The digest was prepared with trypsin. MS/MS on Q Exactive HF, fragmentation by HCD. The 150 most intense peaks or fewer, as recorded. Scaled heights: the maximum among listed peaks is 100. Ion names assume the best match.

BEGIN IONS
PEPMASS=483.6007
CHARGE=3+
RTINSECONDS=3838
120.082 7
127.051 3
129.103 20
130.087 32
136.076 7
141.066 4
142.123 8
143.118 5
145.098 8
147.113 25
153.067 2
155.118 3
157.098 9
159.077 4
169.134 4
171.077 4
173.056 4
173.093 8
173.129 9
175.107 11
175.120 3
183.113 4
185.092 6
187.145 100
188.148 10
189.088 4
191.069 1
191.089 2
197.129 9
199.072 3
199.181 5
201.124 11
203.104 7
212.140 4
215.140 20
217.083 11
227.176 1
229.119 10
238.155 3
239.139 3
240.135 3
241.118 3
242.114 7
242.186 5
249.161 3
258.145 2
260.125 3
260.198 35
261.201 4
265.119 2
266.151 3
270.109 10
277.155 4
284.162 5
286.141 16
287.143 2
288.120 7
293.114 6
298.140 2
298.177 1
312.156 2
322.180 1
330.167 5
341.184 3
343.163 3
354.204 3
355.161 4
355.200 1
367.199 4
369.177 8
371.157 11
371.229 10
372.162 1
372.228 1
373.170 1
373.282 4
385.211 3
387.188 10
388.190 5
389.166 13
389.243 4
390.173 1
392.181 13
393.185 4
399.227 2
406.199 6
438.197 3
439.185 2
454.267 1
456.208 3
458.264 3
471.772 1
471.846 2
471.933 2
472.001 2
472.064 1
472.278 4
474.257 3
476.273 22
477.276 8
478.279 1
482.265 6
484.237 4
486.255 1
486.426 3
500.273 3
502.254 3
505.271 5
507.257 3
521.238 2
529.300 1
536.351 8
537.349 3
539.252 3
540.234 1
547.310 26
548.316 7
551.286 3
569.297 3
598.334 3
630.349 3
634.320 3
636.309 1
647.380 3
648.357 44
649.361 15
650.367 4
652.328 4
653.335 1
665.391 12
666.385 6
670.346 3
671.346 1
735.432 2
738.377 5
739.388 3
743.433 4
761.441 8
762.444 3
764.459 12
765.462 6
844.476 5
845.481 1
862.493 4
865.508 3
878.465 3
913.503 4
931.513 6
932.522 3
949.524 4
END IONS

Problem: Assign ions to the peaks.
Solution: y1 +K (147.113), y2 +I (260.198), y3 +E (389.243), y4 +S (476.273), y5 +A (547.310), y6 +T (648.357), y7 +L (761.441), y8 +T (862.493), y9 +S (949.524), b2 +TI (215.140), b4 +GD (387.188), b5 +L (500.273), y1-H2O (129.103), y1-NH3 (130.087), y2-H2O (242.186), y3-H2O (371.229), y4-H2O (458.264), y5-H2O (529.300), y6-H2O (630.349), y7-H2O (743.433), y8-H2O (844.476), y9-H2O (931.513), b2-H2O (197.129), b4-H2O (369.177), b6-H2O (569.297), b7-H2O (670.346), a2 (187.145), a5 (472.278), internal AS-H2O (141.066), internal TA-CO (145.098), internal AS (159.077), internal ST-H2O (171.077), internal GD (173.056), internal TA (173.093), internal LS-CO (173.129), internal LS-H2O (183.113), internal ST (189.088), internal SE-H2O (199.072), internal LS (201.124), internal SE (217.083), internal DL (229.119), internal TAS-H2O (242.114), internal TAS (260.125), internal ASE-H2O (270.109), internal IGD (286.141), internal ASE (288.120), internal SEI-H2O (312.156), internal SEI (330.167), internal GDLS (373.170), internal TASE (389.166), internal IGDL (399.227), a2 13C (188.148), y2 13C (261.201), internal IGD 13C (287.143), b4 13C (388.190), internal TASE 13C (390.173), y4 13C (477.276), y4 13C2 (478.279), y5 13C (548.316), y6 13C (649.361), y6 13C2 (650.367), b7-H2O 13C (671.346), y7 13C (762.444), y8-H2O 13C (845.481), y9-H2O 13C (932.522)

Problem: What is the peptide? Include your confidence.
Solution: TIGDLSTLTASEIK, 99%

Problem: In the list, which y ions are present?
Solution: y1, y2, y3, y4, y5, y6, y7, y8 and y9.

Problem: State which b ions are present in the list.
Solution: b2, b4 and b5.

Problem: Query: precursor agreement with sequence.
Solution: The computed m/z is 483.5996; the error is therefore +2.3 ppm.

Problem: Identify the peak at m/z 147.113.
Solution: You are looking at y1 at m/z 147.113, which corresponds to the last residue (K), charge 1+.